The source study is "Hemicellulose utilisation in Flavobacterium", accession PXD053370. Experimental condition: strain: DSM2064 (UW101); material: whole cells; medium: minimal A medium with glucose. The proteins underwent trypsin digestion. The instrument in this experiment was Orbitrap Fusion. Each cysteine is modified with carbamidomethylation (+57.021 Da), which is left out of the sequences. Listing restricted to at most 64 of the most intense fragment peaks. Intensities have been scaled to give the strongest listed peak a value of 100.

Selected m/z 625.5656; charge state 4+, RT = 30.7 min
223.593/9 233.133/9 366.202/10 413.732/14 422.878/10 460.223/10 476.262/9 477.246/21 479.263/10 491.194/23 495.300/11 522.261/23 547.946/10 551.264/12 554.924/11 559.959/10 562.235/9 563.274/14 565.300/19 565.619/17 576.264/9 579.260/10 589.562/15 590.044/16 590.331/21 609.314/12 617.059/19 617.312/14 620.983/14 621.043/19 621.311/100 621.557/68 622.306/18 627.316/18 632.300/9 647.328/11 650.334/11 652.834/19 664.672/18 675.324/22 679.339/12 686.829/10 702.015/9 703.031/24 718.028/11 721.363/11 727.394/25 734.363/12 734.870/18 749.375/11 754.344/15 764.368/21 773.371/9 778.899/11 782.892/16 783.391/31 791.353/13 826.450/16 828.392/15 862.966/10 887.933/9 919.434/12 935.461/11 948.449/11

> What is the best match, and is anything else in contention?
{"QQHNALDKPYSVYEVHLGSWK": "99%"}

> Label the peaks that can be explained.
477.246: y4; 590.331: y5; 727.394: y6; 826.450: y7; 413.732: y7++; 609.314: y10++; 652.834: y11++; 734.363: y12++; 782.892: y13++; 522.261: y13+++; 664.672: y17+++; 579.260: b5; 935.461: b8; 460.223: y4-NH3; 551.264: y9-NH3++; 491.194: b4-NH3; 562.235: b5-NH3; 675.324: b6-NH3; 764.368: b13-NH3++; 828.392: b14-H2O++; 621.311: precursor-NH3++++; 621.557: precursor-NH3++++ 13C; 734.870: y12++ 13C

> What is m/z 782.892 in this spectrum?
m/z 782.892 represents y13++, namely the last 13 residues (PYSVYEVHLGSWK), charge 2+.

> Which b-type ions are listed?
b5 and b8.

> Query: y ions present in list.
y4, y5, y6, y7, y10, y11, y12, y13 and y17.

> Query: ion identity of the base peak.
m/z 621.311 is labelled precursor-NH3++++, which refers to the whole peptide after loss of ammonia.